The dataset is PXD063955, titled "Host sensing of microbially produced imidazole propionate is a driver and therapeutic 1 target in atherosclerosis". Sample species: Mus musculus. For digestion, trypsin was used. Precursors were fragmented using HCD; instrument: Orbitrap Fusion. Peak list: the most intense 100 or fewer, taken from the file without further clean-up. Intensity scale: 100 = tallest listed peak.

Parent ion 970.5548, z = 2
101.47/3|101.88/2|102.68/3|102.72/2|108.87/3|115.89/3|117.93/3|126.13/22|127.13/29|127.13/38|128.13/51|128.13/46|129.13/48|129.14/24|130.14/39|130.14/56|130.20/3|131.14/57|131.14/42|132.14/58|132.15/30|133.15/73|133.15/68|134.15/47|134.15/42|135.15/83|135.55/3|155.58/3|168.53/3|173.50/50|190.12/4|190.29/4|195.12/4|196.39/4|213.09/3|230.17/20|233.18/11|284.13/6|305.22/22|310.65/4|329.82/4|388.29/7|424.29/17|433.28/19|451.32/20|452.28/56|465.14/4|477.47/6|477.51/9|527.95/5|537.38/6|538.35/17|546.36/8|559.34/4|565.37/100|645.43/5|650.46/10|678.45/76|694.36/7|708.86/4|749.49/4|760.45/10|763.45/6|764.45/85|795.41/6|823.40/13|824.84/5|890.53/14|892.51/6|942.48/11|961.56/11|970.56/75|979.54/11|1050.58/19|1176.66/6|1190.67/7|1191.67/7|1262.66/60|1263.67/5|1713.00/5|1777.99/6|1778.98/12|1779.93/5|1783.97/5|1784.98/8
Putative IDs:
1) [TMTpro]-FLIPN[Deamidated]ASQPESK[TMTpro] (98%)
Theoretical neutral mass: 1939.0912 Da; Precursor error: +2.0 ppm; Protein match: 14-3-3 protein zeta/delta (Ywhaz, P63101); Residues: 104-115; Taxon: Mus musculus; Residues whose order the peaks leave open: P4-N5, P9-E10
Assignments: 126.13 is reporter, 127.13 is reporter, 127.13 is reporter, 128.13 is reporter, 128.13 is reporter, 129.13 is reporter, 129.14 is reporter, 130.14 is reporter, 130.14 is reporter, 131.14 is reporter, 131.14 is reporter, 132.14 is reporter, 132.15 is reporter, 133.15 is reporter, 133.15 is reporter, 134.15 is reporter, 134.15 is reporter, 135.15 is reporter, 213.09 is int(PN[Deamidated]), 284.13 is int(PN[Deamidated]A), 305.22 is tag ion, 424.29 is a1+, 451.32 is y1+, 452.28 is b1+, 537.38 is a2+, 538.35 is y2+, 565.37 is b2+, 650.46 is a3+, 678.45 is b3+, 764.45 is y4+, 890.53 is b5+, 892.51 is y5+, 970.56 is precursor++, 979.54 is y6+, 1050.58 is y7+, 1176.66 is b8+, 1262.66 is y9+